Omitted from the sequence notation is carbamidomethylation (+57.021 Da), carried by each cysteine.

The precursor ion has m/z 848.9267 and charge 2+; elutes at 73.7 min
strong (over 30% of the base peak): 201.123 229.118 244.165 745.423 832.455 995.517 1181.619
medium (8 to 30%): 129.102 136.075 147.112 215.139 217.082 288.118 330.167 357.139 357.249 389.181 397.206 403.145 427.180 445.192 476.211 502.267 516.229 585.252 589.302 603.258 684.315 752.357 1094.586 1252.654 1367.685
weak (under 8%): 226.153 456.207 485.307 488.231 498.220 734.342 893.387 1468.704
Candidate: DITDASVYSPYQLPK
Certainty: secure, 99%
Next best: n/a
Molecular formula: C77H117N17O26 | Calculated mass: 1695.8356 Da | Precursor error: +1.9 ppm | Backbone bonds with an ion: 12 of 14 | Source protein: 40S ribosomal protein S26 (A0A7M7G8W5) | Protein positions: 98-112 | Organism: Nasonia vitripennis | Neutral mass: 1695.839 Da
Interpreted peaks: 147.112 (y1), 244.165 (y2), 357.249 (y3), 485.307 (y4), 745.423 (y6), 832.455 (y7), 995.517 (y8), 1094.586 (y9), 1181.619 (y10), 1252.654 (y11), 1367.685 (y12), 229.118 (b2), 330.167 (b3), 445.192 (b4), 516.229 (b5), 603.258 (b6), 129.102 (y1-H2O), 226.153 (y2-H2O), 427.180 (b4-H2O), 498.220 (b5-H2O), 585.252 (b6-H2O), 684.315 (b7-H2O), 201.123 (a2), 488.231 (a5), 215.139 (int IT), 217.082 (int TD), 288.118 (int TDA), 389.181 (int PYQ), 476.211 (int SPYQ), 502.267 (int PYQL), 136.075 (immonium Y)

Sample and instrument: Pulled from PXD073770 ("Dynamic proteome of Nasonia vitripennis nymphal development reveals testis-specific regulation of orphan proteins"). Derived from Nasonia vitripennis. The peptides result from digestion with trypsin. Instrument | Q Exactive HF.